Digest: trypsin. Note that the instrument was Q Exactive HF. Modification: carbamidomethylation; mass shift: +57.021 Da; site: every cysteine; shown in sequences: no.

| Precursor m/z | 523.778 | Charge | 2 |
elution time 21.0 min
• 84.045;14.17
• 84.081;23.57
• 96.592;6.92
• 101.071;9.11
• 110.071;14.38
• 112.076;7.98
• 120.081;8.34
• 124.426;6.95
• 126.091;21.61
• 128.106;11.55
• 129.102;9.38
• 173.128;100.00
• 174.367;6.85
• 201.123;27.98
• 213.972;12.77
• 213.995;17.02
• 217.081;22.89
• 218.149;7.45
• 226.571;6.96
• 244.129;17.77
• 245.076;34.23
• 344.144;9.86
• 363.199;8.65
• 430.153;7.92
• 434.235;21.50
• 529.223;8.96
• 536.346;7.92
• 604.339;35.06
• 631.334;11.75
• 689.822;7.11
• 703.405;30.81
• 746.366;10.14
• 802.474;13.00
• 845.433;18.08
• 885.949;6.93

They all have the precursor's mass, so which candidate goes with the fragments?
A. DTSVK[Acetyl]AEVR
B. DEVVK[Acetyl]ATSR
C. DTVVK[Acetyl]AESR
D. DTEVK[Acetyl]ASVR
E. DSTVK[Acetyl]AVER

Answer: B (DEVVK[Acetyl]ATSR).

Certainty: 99%
Fragment matches: 84.045 -> Imm-E-H2O; 126.091 -> Imm-K(ac)-NH3; 217.081 -> a2+; 245.076 -> b2+; 344.144 -> b3+; 363.199 -> y3+; 434.235 -> y4+; 604.339 -> y5+; 703.405 -> y6+; 802.474 -> y7+